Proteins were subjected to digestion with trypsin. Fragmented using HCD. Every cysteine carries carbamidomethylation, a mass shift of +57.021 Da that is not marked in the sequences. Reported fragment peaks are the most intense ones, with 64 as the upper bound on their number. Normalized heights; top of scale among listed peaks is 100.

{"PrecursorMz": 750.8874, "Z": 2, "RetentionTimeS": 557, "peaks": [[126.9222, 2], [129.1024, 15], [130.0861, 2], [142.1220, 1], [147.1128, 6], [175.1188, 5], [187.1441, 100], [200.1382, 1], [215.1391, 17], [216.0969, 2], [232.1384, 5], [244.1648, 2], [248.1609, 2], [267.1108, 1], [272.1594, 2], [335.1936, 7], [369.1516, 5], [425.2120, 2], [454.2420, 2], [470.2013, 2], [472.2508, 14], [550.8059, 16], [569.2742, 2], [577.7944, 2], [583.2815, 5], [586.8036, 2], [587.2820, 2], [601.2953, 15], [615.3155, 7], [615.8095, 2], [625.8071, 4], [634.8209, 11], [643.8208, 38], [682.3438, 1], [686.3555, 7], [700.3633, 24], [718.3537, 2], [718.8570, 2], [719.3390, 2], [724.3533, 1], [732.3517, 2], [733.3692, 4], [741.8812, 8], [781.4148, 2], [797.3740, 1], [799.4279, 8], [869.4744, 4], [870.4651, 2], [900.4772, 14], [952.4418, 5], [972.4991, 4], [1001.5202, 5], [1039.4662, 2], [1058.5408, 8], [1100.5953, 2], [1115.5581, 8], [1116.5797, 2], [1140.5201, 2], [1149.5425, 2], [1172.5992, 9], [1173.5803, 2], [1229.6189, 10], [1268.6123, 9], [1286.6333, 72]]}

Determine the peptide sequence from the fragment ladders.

With m/z 750.8874 and charge 2+, the precursor has a neutral mass of 1499.760 Da.

y ions in order from the C-terminus, measured from water plus a proton (19.018):
y1 147.1128: +128.0950 = K
y2 248.1609: +101.0481 = T
y3 335.1936: +87.0327 = S
y4 472.2508: +137.0572 = H
y6 700.3633: +228.1125 = maybe D + L/I, or E + V, or M + P; order not shown
y7 799.4279: +99.0646 = V
y9 1001.5202: +202.0923 = maybe A + M, or T + T; order not shown
y10 1058.5408: +57.0206 = G
y11 1115.5581: +57.0173 = G
y12 1172.5992: +57.0411 = G
y13 1229.6189: +57.0197 = G
y14 1286.6333: +57.0144 = G
From the final y ion to the whole peptide (MH+): 214.13 = maybe L/I + T; order not shown

Reading the b ions from the N-terminus, with a proton (1.007) as the start:
b2 215.1391: +214.1318 = maybe L/I + T; order not shown
b3 272.1594: +57.0203 = G
b(n) 601.2953: +329.1359 = a gap that this step does not resolve
b(n) 900.4772: +299.1819 = maybe L/I + W; order not shown

Given the precursor mass, the b ion at 601.2953 and the y ion at 1001.5202 break bonds that are 101.04 apart: T
Given the precursor mass, the b ion at 601.2953 and the y ion at 799.4279 break bonds that are 101.05 apart: T
Given the precursor mass, the b ion at 900.4772 and the y ion at 700.3633 break bonds that are 99.07 apart: V
Given the precursor mass, the b ion at 900.4772 and the y ion at 472.2508 break bonds that are 129.05 apart: E

What the steps support is {214.1318}GGGGGTTVVEHSTK; they leave the rest open.

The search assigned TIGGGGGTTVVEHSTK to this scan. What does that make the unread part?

TI weighs 214.132, for the gap of 214.1318.
Its calculated mass is 1499.758 Da, and the precursor gives 1499.760.

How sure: 0.99
Fragment assignments: 187.14 (a2); 1286.63 (y14); 643.82 (y14^2); 700.36 (y6); 215.14 (b2); 129.10 (y1-H2O); 601.30 (b8); 472.25 (y4); 900.48 (b11); 634.82 (y14-H2O^2); 1229.62 (y13); 1172.60 (y12); 1268.61 (y14-H2O); 741.88 (prec-H2O^2); 1058.54 (y10); 1115.56 (y11); 799.43 (y7); 615.32 (y13^2); 335.19 (y3); 147.11 (y1); 1001.52 (y9); 583.28 (b8-H2O); 272.16 (b3); 425.21 (b6-H2O); 216.10 (int(GGT)); 248.16 (y2); 586.80 (y12^2); 130.09 (y1-NH3); 244.16 (a3); 454.24 (y4-H2O); 781.41 (y7-H2O); 577.79 (y12-H2O^2); 267.11 (int(EH)); 682.34 (y6-H2O)